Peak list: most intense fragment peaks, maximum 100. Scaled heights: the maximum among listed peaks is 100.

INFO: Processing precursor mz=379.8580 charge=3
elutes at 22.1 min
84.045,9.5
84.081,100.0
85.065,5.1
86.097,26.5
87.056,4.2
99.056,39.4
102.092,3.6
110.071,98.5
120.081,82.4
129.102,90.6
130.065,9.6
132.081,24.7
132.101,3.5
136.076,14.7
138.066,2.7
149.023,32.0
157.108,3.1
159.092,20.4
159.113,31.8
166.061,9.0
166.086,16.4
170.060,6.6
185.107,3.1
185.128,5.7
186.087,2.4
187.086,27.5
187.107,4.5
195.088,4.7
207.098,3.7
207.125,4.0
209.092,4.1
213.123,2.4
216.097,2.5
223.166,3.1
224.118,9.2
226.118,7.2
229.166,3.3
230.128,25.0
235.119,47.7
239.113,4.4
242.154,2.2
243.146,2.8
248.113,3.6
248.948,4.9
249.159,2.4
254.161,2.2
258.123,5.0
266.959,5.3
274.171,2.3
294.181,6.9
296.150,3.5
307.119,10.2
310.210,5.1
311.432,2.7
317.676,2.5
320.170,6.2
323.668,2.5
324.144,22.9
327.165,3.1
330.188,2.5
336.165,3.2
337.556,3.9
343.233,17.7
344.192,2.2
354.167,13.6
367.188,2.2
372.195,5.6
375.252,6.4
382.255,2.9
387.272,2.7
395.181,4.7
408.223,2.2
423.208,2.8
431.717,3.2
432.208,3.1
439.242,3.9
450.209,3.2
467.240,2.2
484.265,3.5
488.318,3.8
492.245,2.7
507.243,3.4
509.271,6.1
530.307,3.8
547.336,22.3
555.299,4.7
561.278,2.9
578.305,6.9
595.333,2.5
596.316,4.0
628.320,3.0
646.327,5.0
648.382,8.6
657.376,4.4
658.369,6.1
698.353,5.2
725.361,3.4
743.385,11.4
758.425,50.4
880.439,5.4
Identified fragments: 84.08 is imm K-NH3; 87.06 is imm N; 110.07 is imm H; 120.08 is imm F; 159.09 is imm W; 166.09 is y1; 230.13 is a2; 258.12 is b2; 294.18 is y2; 323.67 is y5^2; 336.17 is internal PHT; 344.19 is internal TNK; 367.19 is a3; 372.20 is y6^2; 395.18 is b3; 408.22 is y3; 431.72 is y7-H2O^2; 432.21 is y7-NH3^2; 450.21 is internal PHTN; 509.27 is y4; 578.31 is internal PHTNK; 628.32 is y5-H2O; 646.33 is y5; 743.39 is y6; 880.44 is y7
Best candidate: AWHPHTNKF (98%)
PTMs: none | Formula: C54H72N16O12 | Monoisotopic mass: 1136.5516 Da | Matched intensity: 37% | Bonds covered: 7 of 8 | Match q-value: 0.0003 | From protein: Aladin (AAAS, Q9NRG9) | Organism: Homo sapiens | Order not fixed by the main ion series: A1-W2

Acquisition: Organism of origin: Homo sapiens. Digestion enzyme: none used. Which instrument? Q Exactive.